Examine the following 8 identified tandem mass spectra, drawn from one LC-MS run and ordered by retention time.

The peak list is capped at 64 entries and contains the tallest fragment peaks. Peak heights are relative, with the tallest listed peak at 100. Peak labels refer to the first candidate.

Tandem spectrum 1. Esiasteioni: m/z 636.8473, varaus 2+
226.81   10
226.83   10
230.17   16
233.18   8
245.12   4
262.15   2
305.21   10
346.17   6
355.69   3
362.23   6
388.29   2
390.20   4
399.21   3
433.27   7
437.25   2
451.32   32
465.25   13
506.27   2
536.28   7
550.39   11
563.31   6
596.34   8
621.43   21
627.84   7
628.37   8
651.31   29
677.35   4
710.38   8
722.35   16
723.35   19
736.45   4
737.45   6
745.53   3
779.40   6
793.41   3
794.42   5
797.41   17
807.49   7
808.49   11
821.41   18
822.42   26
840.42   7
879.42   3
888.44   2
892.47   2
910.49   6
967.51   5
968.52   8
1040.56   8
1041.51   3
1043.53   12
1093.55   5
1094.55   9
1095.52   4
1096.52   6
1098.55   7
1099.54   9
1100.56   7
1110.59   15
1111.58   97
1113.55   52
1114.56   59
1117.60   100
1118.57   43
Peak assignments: 245.12 = y2-NH3; 262.15 = y2; 305.21 = tag ion; 346.17 = y3-NH3; 362.23 = b1; 433.27 = b2; 563.31 = y5; 596.34 = b3; 627.84 = precursor-H2O++; 677.35 = y6; 710.38 = b4; 779.40 = b5-H2O; 797.41 = b5; 840.42 = y7; 910.49 = b6
Interpretation: [TMTpro]-GAYNSITSR
Estimated probability: 0.90
Theoretical neutral mass: 1271.6795 Da
Backbone bonds with an ion: 7 of 8
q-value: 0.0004
Residues whose order the peaks leave open: S8-R9

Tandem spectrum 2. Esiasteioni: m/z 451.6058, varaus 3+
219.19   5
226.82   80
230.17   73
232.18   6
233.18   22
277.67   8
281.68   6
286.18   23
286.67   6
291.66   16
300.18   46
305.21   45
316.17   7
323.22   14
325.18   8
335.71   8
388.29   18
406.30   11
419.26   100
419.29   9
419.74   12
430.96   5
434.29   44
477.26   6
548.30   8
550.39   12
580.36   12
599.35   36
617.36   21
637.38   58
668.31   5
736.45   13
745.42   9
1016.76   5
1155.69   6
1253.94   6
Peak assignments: 281.68 = y2-H2O++; 305.21 = tag ion; 419.26 = b1; 434.29 = y1-NH3; 580.36 = y2; 599.35 = b3-H2O; 617.36 = b3; 637.38 = y3; 736.45 = y4
Interpretation: [TMTpro]-NPTVGEK[TMTpro]
Estimated probability: 0.95
Theoretical neutral mass: 1351.7957 Da
Backbone bonds with an ion: 4 of 6
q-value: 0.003
Residues whose order the peaks leave open: P2-T3, E6-K7

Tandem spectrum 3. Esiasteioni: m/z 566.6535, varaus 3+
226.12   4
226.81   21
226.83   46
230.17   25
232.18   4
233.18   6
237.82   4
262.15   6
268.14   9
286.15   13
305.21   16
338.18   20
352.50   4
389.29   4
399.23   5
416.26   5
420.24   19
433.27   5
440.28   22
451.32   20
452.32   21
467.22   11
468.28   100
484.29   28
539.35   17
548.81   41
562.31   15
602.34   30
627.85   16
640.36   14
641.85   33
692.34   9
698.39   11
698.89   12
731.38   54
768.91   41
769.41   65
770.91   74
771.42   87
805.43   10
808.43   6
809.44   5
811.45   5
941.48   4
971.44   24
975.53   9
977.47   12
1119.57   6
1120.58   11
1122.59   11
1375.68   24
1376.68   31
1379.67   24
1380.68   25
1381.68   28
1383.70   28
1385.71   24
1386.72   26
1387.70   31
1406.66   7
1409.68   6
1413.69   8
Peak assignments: 286.15 = y2-NH3; 305.21 = tag ion; 399.23 = y3-NH3; 416.26 = y3; 420.24 = b1; 484.29 = b3++; 548.81 = b4++; 602.34 = y4; 641.85 = b5++; 698.39 = b6++; 698.89 = b6++ isotope; 731.38 = y5
Interpretation: [TMTpro]-DK[TMTpro]DEWLQR
Estimated probability: 0.99
Theoretical neutral mass: 1696.9394 Da
Backbone bonds with an ion: 5 of 7
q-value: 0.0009
Residues whose order the peaks leave open: K2-D3, Q7-R8

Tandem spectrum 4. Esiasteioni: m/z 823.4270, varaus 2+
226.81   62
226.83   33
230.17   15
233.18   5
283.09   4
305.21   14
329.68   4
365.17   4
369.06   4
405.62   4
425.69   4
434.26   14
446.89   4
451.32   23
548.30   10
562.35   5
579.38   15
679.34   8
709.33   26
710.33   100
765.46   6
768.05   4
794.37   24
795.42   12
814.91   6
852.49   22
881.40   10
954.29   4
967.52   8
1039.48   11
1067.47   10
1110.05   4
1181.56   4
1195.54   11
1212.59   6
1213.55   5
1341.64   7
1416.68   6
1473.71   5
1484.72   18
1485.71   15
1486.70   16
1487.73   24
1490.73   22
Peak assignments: 305.21 = tag ion; 434.26 = b1; 451.32 = y1; 548.30 = b2; 562.35 = y2-NH3; 579.38 = y2; 679.34 = b3; 765.46 = y3; 794.37 = b4; 814.91 = precursor-NH3++; 852.49 = y4; 881.40 = b5; 967.52 = y5; 1039.48 = a6; 1067.47 = b6; 1195.54 = b7; 1212.59 = y7
Interpretation: [TMTpro]-ENMDSWQK[TMTpro]
Estimated probability: 0.99
Theoretical neutral mass: 1644.8427 Da
Backbone bonds with an ion: 7 of 7
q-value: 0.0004
Residues whose order the peaks leave open: none

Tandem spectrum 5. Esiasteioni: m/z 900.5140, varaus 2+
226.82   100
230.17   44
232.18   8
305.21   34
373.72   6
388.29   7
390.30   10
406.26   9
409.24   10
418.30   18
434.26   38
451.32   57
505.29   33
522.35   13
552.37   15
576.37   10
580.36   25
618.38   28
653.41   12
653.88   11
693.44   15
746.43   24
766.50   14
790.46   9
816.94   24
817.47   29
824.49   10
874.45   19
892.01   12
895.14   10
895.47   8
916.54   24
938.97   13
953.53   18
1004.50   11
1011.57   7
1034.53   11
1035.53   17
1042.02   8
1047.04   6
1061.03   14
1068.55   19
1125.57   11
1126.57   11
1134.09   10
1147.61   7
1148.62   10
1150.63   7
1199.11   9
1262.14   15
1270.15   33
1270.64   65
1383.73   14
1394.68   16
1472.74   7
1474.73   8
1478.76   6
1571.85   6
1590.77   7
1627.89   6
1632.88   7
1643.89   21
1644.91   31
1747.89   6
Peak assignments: 305.21 = tag ion; 390.30 = a1; 418.30 = b1; 451.32 = y1; 552.37 = y2; 576.37 = b3; 653.41 = y3; 766.50 = y4; 790.46 = b5; 1034.53 = b7; 1147.61 = b8
Interpretation: [TMTpro]-IGTVDEDLTTK[TMTpro]
Estimated probability: 0.99
Theoretical neutral mass: 1799.0173 Da
Backbone bonds with an ion: 7 of 10
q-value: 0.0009
Residues whose order the peaks leave open: G2-T3, V4-D5, E6-D7
Further peaks fit a co-eluting peptide: [TMTpro]-EALQAVYARPNDDEMIEK[TMTpro] (3+, m/z 900.81): 505.29 = b2; 580.36 = y2; 618.38 = b3; 693.44 = y3; 746.43 = b4; 817.47 = b5; 824.49 = y4; 916.54 = b6; 953.53 = y5; 1068.55 = y6; 1394.68 = y9; 1747.89 = b13

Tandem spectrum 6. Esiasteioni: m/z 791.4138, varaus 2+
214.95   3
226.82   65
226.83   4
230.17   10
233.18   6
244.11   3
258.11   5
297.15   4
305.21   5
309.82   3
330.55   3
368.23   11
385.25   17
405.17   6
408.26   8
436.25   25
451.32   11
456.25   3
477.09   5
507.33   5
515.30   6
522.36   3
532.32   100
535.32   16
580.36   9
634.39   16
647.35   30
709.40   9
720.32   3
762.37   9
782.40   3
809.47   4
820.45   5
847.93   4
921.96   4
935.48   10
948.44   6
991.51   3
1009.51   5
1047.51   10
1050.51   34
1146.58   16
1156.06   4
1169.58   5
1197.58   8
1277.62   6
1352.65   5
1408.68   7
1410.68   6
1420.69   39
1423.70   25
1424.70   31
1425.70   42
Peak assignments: 305.21 = tag ion; 368.23 = y3-NH3; 385.25 = y3; 408.26 = a1; 436.25 = b1; 507.33 = a2; 515.30 = y4-NH3; 532.32 = y4; 535.32 = b2; 634.39 = b3; 647.35 = y5; 762.37 = y6; 820.45 = b5; 935.48 = b6; 948.44 = y8; 1047.51 = y9; 1050.51 = b7; 1146.58 = y10; 1169.58 = a8; 1197.58 = b8
Interpretation: [TMTpro]-MVVGEDDFPIR
Estimated probability: 0.99
Theoretical neutral mass: 1580.8193 Da
Backbone bonds with an ion: 7 of 10
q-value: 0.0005
Residues whose order the peaks leave open: G4-E5, P9-R11

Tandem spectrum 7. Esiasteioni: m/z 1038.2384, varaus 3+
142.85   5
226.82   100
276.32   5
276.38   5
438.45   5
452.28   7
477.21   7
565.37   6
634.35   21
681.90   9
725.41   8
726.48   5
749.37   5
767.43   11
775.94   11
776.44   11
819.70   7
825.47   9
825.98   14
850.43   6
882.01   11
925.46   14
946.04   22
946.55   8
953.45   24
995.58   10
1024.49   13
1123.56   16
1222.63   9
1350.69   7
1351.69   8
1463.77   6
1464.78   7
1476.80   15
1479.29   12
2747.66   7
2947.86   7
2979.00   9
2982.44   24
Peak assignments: 452.28 = b1; 565.37 = b2; 634.35 = y6; 681.90 = b6++; 725.41 = b7++; 749.37 = y7; 767.43 = b4; 775.94 = b8++; 776.44 = b8++ isotope; 825.47 = b9++; 825.98 = b9++ isotope; 850.43 = y8; 882.01 = b10++; 946.04 = b11++; 995.58 = b12++; 1024.49 = y10; 1123.56 = y11; 1222.63 = y12; 1350.69 = y13; 1351.69 = y13 isotope; 1463.77 = y14; 1464.78 = y14 isotope
Interpretation: [TMTpro]-FISDK[TMTpro]YSTVLQVVSSTDTSVTAR
Estimated probability: 0.99
Theoretical neutral mass: 3111.6949 Da
Backbone bonds with an ion: 14 of 22
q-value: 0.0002
Residues whose order the peaks leave open: S3-D4, K5-Y6, T18-R23

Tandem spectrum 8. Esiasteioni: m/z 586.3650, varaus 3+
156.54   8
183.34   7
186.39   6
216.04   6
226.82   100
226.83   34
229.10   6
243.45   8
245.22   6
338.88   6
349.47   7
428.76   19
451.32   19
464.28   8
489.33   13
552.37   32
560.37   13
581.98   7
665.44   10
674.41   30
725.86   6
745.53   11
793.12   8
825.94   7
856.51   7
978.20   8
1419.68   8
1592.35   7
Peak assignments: 451.32 = y1; 489.33 = b2; 552.37 = y2; 560.37 = b3; 665.44 = y3; 674.41 = b4; 856.51 = b6-H2O
Interpretation: [TMTpro]-LAANLSAFITK[TMTpro]
Estimated probability: 0.99
Theoretical neutral mass: 1756.0744 Da
Backbone bonds with an ion: 6 of 10
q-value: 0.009
Residues whose order the peaks leave open: L1-A2, L5-F8

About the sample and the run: Taxon: Bdellovibrio bacteriovorus HD100. Cell pellets boiled in SDS/DTT, SP3 cleanup, trypsin digestion, TMTpro 18-plex labelling with pooled reference, high-pH reversed-phase prefractionation into 9 pools, nano-LC C18 DDA on Orbitrap with HCD. Cleaved with trypsin. MS instrument: Orbitrap Fusion Lumos.